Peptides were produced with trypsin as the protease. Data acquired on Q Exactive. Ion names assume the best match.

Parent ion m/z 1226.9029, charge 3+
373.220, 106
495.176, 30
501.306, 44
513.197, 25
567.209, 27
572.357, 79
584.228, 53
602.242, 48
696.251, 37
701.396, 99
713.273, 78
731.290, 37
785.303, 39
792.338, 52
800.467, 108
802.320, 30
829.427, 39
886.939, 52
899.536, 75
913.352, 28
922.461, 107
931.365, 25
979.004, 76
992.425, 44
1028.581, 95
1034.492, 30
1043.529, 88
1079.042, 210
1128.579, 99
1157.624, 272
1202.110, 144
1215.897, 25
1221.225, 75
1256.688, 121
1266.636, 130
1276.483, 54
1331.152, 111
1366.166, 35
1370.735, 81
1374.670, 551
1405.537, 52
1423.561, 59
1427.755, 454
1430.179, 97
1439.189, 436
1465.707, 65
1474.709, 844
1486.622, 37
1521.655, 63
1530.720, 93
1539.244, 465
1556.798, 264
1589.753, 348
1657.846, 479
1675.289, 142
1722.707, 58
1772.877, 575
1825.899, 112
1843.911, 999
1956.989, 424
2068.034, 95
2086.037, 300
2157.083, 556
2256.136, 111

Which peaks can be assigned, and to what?
- 373.220: y3
- 572.357: y5
- 701.396: y6
- 800.467: y7
- 899.536: y8
- 1028.581: y9
- 1157.624: y10
- 1256.688: y11
- 1370.735: y12
- 1427.755: y13
- 1556.798: y14
- 1657.846: y15
- 829.427: y15^2
- 1772.877: y16
- 886.939: y16^2
- 1843.911: y17
- 922.461: y17^2
- 1956.989: y18
- 979.004: y18^2
- 2086.037: y19
- 1043.529: y19^2
- 2157.083: y20
- 1079.042: y20^2
- 2256.136: y21
- 1128.579: y21^2
- 1202.110: y22^2
- 1266.636: y23^2
- 1331.152: y24^2
- 1374.670: y25^2
- 1439.189: y26^2
- 1474.709: y27^2
- 1539.244: y28^2
- 1589.753: y29^2
- 1675.289: y31^2
- 602.242: b6
- 731.290: b7
- 802.320: b8
- 931.365: b9
- 1276.483: b12
- 1423.561: b13
- 1722.707: b16
- 1825.899: y17-H2O
- 2068.034: y19-H2O
- 1366.166: y25-NH3^2
- 1430.179: y26-H2O^2
- 1465.707: y27-H2O^2
- 1530.720: y28-NH3^2
- 584.228: b6-H2O
- 713.273: b7-H2O
- 785.303: b8-NH3
- 913.352: b9-H2O
- 1405.537: b13-H2O
- 1221.225: prec-NH3^3

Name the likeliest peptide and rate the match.
AEEGNTEAESEEFVAEIADTEGNVEEVVEAKPTR 0.99

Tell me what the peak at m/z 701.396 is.
The signal at m/z 701.396 is annotated y6: the last 6 residues (EAKPTR), charge 1+.

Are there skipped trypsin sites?
Count: 0.